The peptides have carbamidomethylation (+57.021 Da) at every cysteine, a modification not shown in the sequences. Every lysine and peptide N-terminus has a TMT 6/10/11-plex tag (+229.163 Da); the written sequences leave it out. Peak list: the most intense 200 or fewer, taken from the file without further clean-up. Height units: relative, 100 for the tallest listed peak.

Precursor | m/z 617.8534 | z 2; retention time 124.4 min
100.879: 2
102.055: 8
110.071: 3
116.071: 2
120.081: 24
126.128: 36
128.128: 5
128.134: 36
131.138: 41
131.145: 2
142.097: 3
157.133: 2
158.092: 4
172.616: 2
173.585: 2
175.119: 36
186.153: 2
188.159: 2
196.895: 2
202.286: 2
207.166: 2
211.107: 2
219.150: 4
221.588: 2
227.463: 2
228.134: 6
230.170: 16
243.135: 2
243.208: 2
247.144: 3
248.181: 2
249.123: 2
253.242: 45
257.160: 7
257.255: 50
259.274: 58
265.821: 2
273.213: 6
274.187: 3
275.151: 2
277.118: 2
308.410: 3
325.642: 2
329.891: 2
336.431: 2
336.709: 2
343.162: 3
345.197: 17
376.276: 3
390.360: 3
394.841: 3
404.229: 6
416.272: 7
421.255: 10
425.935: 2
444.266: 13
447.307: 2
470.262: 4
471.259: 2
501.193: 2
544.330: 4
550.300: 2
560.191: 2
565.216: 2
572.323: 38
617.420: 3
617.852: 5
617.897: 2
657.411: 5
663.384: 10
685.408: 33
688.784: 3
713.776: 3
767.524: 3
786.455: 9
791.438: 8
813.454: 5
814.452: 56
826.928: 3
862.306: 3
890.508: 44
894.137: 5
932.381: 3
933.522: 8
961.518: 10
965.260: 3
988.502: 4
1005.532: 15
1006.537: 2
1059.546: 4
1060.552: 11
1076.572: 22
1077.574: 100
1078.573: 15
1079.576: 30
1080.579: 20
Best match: DVQLEFVR [high]
Molecular formula: C53[13C]4H92N13[15N]O16
Calculated monoisotopic mass: 1233.6920 Da
Error: +0.2 ppm
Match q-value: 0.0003
Residues whose order the peaks leave open: none
Assigned peaks: immonium E (102.055), immonium F (120.081), reporter (126.128), reporter (128.128), reporter (128.134), reporter (131.138), reporter (131.145), y1-NH3+ (158.092), y1+ (175.119), tag ion (230.170), y2-NH3+ (257.160), y2+ (274.187), b1+ (345.197), y3-NH3+ (404.229), a2+ (416.272), y3+ (421.255), b2+ (444.266), int VQLE (470.262), a3+ (544.330), y4+ (550.300), b3+ (572.323), precursor++ (617.852), a4+ (657.411), y5+ (663.384), b4+ (685.408), a5+ (786.455), y6+ (791.438), b5+ (814.452), y7+ (890.508), a6+ (933.522), b6+ (961.518)

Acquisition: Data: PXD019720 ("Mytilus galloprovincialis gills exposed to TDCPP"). Source species: Mytilus galloprovincialis. Sample details: run type: fraction series; material: gills; mixed conditions: control, solvent control (acetone) and TDCPP 10 µg/L at 7 and 28 days; extract: high pH reversed-phase peptide fraction; fraction: fraction 4. Cleavage enzyme: trypsin. Mass spectrometer: LTQ Orbitrap Elite.